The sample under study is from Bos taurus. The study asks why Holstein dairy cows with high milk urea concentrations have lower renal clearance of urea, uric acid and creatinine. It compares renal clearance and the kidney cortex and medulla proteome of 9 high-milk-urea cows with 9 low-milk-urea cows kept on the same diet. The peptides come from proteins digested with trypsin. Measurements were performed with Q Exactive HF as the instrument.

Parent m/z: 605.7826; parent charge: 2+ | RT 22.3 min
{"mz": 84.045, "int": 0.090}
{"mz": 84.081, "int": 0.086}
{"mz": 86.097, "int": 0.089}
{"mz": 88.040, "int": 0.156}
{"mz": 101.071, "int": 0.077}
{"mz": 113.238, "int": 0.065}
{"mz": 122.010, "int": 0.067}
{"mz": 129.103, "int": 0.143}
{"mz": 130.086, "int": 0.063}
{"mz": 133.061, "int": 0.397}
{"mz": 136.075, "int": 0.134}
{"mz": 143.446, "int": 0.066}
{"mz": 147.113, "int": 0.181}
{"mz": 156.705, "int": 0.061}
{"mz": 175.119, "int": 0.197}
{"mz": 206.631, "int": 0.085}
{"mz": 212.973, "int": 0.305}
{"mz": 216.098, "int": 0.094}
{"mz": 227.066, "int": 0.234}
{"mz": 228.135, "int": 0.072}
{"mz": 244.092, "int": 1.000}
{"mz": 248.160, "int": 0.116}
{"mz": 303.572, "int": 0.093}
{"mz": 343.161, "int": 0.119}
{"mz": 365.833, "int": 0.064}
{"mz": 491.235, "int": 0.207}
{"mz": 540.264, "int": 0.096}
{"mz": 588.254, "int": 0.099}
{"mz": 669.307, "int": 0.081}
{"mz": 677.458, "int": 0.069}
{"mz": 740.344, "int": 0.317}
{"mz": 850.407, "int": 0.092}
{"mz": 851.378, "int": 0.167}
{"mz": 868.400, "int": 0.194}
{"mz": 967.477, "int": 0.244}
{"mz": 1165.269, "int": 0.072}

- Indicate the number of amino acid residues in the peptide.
  10 residues long.

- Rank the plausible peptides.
  DQVQAEYETK
Reliability: 0.99
Close rivals: none in contention

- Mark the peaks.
  y1 = 147.113 | y2 = 248.160 | y4 = 540.264 | y5 = 669.307 | y6 = 740.344 | y7 = 868.400 | y8 = 967.477 | b2 = 244.092 | b3 = 343.161 | y1-18 = 129.103 | y1-17 = 130.086 | y7-17 = 851.378 | b2-17 = 227.066 | a1 = 88.040 | a2 = 216.098 | internal QV = 228.135 | E-18 immonium = 84.045 | K-17 immonium = 84.081 | Q immonium = 101.071 | Y immonium = 136.075

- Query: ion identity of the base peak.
  It is b2 at m/z 244.092: the first 2 residues (DQ), charge 1+.

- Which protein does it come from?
  Sorting nexin-30 (SNX30, A0AAA9SEU1), residues 345 to 354.

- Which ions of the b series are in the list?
  b2 and b3.

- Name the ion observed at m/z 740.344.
  The signal at m/z 740.344 corresponds to y6, namely the last 6 residues (AEYETK), charge 1+.